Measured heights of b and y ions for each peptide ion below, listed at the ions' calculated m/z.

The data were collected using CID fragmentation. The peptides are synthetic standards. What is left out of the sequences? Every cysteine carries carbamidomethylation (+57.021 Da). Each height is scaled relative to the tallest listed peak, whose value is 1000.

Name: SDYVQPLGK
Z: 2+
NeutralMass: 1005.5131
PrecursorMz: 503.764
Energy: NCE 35
mz: [147.113,203.066,204.134,271.668,317.218,366.130,402.734,414.271,460.248,465.198,542.330,593.257,641.398,690.309,803.393,804.461,860.415,919.488]
i: [30,180,140,20,20,390,500,1000,110,510,740,450,610,30,210,680,60,20]
assignment: ["y1","b2","y2","y5^2","y3","b3","y7^2","y4","y8^2","b4","y5","b5","y6","b6","b7","y7","b8","y8"]

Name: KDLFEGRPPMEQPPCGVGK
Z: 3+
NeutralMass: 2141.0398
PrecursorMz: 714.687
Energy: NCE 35
mz: [244.129,357.213,357.684,360.224,486.234,504.282,520.255,520.780,586.300,600.281,617.308,633.324,648.807,650.821,690.346,726.858,755.369,763.377,811.903,819.890,842.419,846.447,891.919,893.424,920.429,949.966,969.964,971.461,998.474,1007.480,1296.608,1300.635,1428.694]
i: [40,40,10,30,20,30,20,10,110,20,80,50,60,70,20,10,320,30,60,320,30,50,40,470,80,510,180,70,120,1000,40,50,20]
assignment: ["b2","b3","y7^2","y4","y9^2","b4","y5","b9^2","b10^2","y11^2","y6","b5","y12^2","b11^2","b6","y13^2","y14^2","b13^2","b14^2","y15^2","y8","b7","b15^2","y16^2","b16^2","y17^2","b17^2","y9","b18^2","y18^2","y12","b11","b12"]

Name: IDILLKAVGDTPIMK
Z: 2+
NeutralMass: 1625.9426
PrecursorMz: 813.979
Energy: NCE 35
mz: [278.153,342.202,384.255,391.237,455.286,462.300,466.250,488.290,519.813,530.297,568.370,570.337,586.839,589.338,618.864,643.381,675.406,696.465,699.923,704.365,740.926,757.437,761.386,767.503,860.455,866.571,923.592,931.492,1038.619,1059.587,1139.667,1172.671,1236.720,1285.755,1349.804,1480.844]
i: [86,293,17,34,448,34,34,328,52,69,293,34,155,931,52,172,121,138,689,190,69,396,862,448,500,500,293,1000,724,672,224,241,52,52,138,103]
assignment: ["y2","b3","b7^2","y3","b4","b9^2","y9^2","y4","b10^2","y10^2","b5","b11^2","y11^2","y5","b12^2","y12^2","b13^2","b6","y13^2","y6","b14^2","y14^2","y7","b7","y8","b8","b9","y9","b10","y10","b11","y11","b12","y12","b13","b14"]

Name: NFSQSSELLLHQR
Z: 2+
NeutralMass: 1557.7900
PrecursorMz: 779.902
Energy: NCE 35
mz: [262.119,303.178,349.151,440.236,454.769,477.209,541.801,553.320,564.241,605.831,628.817,649.347,651.273,666.405,722.881,893.400,908.531,995.563,1006.484,1082.595,1119.568,1210.654,1256.627,1297.686,1384.686]
i: [120,220,40,740,20,50,50,900,70,130,30,1000,70,590,280,120,290,450,200,670,190,230,370,360,100]
assignment: ["b2","y2","b3","y3","y7^2","b4","y9^2","y4","b5","y10^2","b11^2","y11^2","b6","y5","y12^2","b8","y7","y8","b9","y9","b10","y10","b11","y11","b12"]

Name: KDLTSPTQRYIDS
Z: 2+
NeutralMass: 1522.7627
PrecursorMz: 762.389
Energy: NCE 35
mz: [244.129,357.213,458.261,514.280,545.293,595.812,640.828,652.354,653.325,698.341,709.867,781.384,871.452,882.432,979.484,1027.553,1066.516,1167.564,1280.648,1395.675]
i: [30,30,30,20,70,60,20,290,80,20,1000,10,10,20,300,20,170,90,80,80]
assignment: ["b2","b3","b4","b9^2","b5","b10^2","y11^2","b11^2","y5","y12^2","b12^2","y6","b8","y7","y8","b9","y9","y10","y11","y12"]

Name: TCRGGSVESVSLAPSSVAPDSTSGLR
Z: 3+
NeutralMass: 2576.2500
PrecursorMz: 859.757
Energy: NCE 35
mz: [345.224,416.712,418.187,424.190,432.257,452.230,467.706,517.240,533.304,560.756,588.796,617.298,619.262,620.336,637.323,652.817,672.841,701.343,718.330,729.383,744.859,772.899,788.375,822.434,832.416,837.909,847.373,873.428,903.453,930.471,934.405,979.468,1002.521,1022.984,1033.473,1073.508,1089.553,1117.024,1120.505,1145.534,1176.585,1202.076,1233.589,1273.638,1304.626,1344.675,1544.792]
i: [20,30,10,20,30,40,10,20,20,40,20,80,20,60,490,410,110,40,20,50,50,80,120,20,900,570,70,120,870,10,10,20,150,20,70,40,80,20,30,20,40,30,110,1000,410,120,20]
assignment: ["y3","y8^2","b3","b8^2","y4","y9^2","b9^2","b10^2","y5","b11^2","y12^2","b12^2","b6","y6","y13^2","b13^2","y14^2","b14^2","b7","y15^2","b15^2","y16^2","b16^2","y17^2","y8","b17^2","b8","b18^2","y9","y19^2","b9","b20^2","y10","b21^2","b10","b22^2","y11","b23^2","b11","b24^2","y12","b25^2","b12","y13","b13","y14","y16"]

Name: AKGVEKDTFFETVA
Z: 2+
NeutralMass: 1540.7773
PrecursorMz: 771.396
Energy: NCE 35
mz: [356.229,485.272,562.293,566.282,613.367,626.814,677.338,713.350,726.872,728.394,735.877,829.441,976.510,1057.520,1123.578,1186.563,1252.621,1342.652,1353.668]
i: [10,40,30,20,30,110,270,80,1000,60,50,30,50,20,70,20,60,30,10]
assignment: ["b4","b5","b10^2","y5","b6","b11^2","b12^2","y6","b13^2","b7","y13^2","b8","b9","y9","b10","y10","b11","y12","b12"]

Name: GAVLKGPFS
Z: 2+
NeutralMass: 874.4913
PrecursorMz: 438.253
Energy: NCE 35
mz: [129.066,228.134,235.160,253.118,324.689,341.218,350.171,374.224,385.732,407.193,469.313,526.335,535.287,623.388,648.372,747.440,770.456]
i: [20,300,20,20,10,370,40,1000,320,800,270,20,430,20,720,150,330]
assignment: ["b2","b3","b5^2","y2","y6^2","b4","y3","y7^2","b8^2","y4","b5","b6","y5","b7","y6","y7","b8"]

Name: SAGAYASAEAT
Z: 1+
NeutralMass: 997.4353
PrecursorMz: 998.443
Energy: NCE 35
mz: [450.198,478.214,521.235,549.251,608.267,679.305,712.315,808.347,840.373,879.384]
i: [20,20,80,40,60,140,50,560,30,1000]
assignment: ["b5","y5","b6","y6","b7","b8","y7","b9","y9","b10"]

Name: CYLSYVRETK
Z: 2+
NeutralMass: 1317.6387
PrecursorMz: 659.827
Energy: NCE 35
mz: [248.160,324.101,377.203,398.222,437.185,441.738,471.729,498.280,524.217,533.304,536.250,579.811,586.774,632.373,687.281,786.349,795.436,882.468,942.450,995.552,1071.493,1158.615,1172.541]
i: [170,350,10,30,430,30,20,110,110,240,40,100,60,240,20,20,350,1000,90,820,600,30,190]
assignment: ["y2","b2","y3","y6^2","b3","y7^2","b7^2","y8^2","b4","y4","b8^2","y9^2","b9^2","y5","b5","b6","y6","y7","b7","y8","b8","y9","b9"]

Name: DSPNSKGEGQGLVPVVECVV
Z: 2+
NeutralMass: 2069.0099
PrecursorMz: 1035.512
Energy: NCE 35
mz: [377.185,506.228,585.773,605.296,686.310,801.417,815.353,828.935,847.423,872.374,900.486,927.439,934.483,976.973,977.999,1000.433,1013.570,1070.591,1170.539,1198.650,1255.672,1269.607,1441.736,1465.728,1564.797,1693.839]
i: [10,20,50,40,20,1000,60,20,20,20,170,70,200,210,100,50,20,30,120,10,50,930,30,100,60,30]
assignment: ["y3","y4","b12^2","y5","b7","y7","b8","y16^2","b17^2","b9","y8","b18^2","y18^2","b19^2","y19^2","b10","y9","y10","b12","y11","y12","b13","y14","b15","b16","b17"]

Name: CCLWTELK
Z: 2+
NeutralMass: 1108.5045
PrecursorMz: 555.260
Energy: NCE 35
mz: [260.197,321.069,389.239,434.153,475.244,490.287,620.232,676.366,721.280,789.451,850.322,949.481,963.406]
i: [280,380,120,430,30,550,120,950,40,1000,160,70,80]
assignment: ["y2","b2","y3","b3","y7^2","y4","b4","y5","b5","y6","b6","y7","b7"]

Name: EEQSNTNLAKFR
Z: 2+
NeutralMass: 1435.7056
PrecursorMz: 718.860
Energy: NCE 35
mz: [259.092,322.187,387.151,425.251,450.282,474.183,482.272,521.319,525.788,588.226,589.817,634.404,654.339,689.274,748.446,803.317,849.494,916.401,963.537,987.438,1050.569,1115.533,1178.628,1262.601]
i: [30,570,60,20,500,30,70,670,200,30,1000,250,360,70,430,20,570,80,460,80,680,60,120,120]
assignment: ["b2","y2","b3","y7^2","y3","b4","y8^2","y4","y9^2","b5","y10^2","y5","y11^2","b6","y6","b7","y7","b8","y8","b9","y9","b10","y10","b11"]